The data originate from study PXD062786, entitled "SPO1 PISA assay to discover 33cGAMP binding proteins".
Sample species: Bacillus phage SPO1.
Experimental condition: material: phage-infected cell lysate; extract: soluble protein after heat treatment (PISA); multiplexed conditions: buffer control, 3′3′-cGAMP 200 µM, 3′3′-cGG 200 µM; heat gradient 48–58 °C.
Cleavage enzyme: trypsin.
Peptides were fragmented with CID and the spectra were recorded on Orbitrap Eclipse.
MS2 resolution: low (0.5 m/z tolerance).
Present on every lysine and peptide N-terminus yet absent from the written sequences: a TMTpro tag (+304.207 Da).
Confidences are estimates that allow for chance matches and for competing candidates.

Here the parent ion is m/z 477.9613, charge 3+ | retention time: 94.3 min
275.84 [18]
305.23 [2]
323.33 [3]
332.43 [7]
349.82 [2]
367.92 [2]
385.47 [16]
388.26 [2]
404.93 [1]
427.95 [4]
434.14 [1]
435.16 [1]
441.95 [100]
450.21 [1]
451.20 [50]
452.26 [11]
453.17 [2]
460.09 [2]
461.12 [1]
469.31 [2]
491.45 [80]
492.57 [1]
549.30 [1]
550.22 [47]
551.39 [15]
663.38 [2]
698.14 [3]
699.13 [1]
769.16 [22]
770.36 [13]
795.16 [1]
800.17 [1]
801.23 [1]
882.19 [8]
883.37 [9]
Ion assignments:
y_2 2+: 275.84
y_3 2+: 332.43
y_4 2+: 367.92
b_4 2+: 385.47
b_5 2+: 441.95
y_1: 451.20
y_1 isotope: 452.26
b_6 2+: 491.45
y_2: 550.22
y_2 isotope: 551.39
b_3: 698.14
b_3 isotope: 699.13
b_4: 769.16
b_5: 882.19
Putative IDs:
* TYEAIVK (99%)
PTMs: only the fixed ones
Mass error: -0.7 ppm
Explained intensity: 88%
Bonds covered: 4 of 6